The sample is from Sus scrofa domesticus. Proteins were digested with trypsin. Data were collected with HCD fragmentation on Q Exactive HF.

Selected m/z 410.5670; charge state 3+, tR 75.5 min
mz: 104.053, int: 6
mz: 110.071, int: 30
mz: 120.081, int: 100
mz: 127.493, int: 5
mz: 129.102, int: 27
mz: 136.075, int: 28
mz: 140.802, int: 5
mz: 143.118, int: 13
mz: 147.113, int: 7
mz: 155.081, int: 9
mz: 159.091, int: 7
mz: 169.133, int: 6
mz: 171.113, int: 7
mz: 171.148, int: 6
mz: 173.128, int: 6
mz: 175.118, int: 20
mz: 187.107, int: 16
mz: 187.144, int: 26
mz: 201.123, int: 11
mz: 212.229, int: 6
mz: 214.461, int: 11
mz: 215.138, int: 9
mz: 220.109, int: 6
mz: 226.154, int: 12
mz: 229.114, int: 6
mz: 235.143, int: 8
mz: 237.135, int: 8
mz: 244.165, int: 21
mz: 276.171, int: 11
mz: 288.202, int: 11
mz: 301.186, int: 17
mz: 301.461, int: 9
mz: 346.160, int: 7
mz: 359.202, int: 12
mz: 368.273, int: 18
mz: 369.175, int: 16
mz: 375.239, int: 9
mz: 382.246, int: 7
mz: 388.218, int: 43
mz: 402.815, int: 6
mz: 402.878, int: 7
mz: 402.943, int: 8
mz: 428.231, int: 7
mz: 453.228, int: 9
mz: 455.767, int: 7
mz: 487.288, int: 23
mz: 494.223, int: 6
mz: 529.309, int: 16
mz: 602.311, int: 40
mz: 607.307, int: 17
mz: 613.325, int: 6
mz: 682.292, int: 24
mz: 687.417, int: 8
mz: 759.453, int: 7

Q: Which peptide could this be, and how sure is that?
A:
1) FKVPGVDVSGPK (secure)

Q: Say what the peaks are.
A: y1 147.113, y2 244.165, y3 301.186, y4 388.218, y5 487.288, y6 602.311, y9(2+) 428.231, b2 276.171, b3 375.239, b5 529.309, y1-18 129.102, y2-18 226.154, y5-18(2+) 235.143, PGVD internal 369.175, KVPG internal 382.246, F immonium 120.081

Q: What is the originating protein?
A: AHNAK nucleoprotein (AHNAK, A0ABB5UP96), residues 5383 to 5394 (other genes whose proteins hold it: 15).

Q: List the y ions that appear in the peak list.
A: y1, y2, y3, y4, y5, y6 and y9.

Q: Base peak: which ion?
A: Peak m/z 120.081 -> F immonium: the immonium ion of phenylalanine.

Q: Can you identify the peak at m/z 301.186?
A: m/z 301.186 is labelled y3, which refers to the last 3 residues (GPK), charge 1+.